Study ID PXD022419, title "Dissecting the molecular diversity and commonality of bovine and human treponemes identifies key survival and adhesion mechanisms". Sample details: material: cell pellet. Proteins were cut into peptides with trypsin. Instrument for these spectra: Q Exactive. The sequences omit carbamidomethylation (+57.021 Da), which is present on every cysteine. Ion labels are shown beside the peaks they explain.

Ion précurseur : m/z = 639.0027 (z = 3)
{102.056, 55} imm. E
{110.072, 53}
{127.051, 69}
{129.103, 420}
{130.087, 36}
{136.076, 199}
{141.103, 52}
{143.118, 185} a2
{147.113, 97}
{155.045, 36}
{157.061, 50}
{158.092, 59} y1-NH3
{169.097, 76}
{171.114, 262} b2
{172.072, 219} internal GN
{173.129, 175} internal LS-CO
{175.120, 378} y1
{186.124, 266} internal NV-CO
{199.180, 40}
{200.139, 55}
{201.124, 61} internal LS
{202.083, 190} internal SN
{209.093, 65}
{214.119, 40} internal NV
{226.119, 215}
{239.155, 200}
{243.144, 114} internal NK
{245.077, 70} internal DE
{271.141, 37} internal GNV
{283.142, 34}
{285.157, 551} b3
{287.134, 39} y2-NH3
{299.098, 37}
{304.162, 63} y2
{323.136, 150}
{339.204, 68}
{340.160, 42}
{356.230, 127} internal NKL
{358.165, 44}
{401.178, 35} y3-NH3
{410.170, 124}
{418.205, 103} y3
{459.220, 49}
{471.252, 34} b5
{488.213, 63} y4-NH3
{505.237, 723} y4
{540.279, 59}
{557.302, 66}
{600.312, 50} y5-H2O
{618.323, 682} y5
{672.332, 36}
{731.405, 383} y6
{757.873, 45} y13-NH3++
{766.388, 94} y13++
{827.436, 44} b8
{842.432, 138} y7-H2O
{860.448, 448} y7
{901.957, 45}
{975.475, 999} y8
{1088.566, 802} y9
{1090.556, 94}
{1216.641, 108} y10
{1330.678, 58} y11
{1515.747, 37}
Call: LGNVSNNKLDELLSNER (0.99)
Molecular formula: C79H135N25O30; Calculated mass: 1913.9807 Da; Precursor mass error: +2.9 ppm; Cleavages seen: 15 of 16; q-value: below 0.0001; Measured neutral mass: 1913.986 Da; Residues the ladder does not order: L1-G2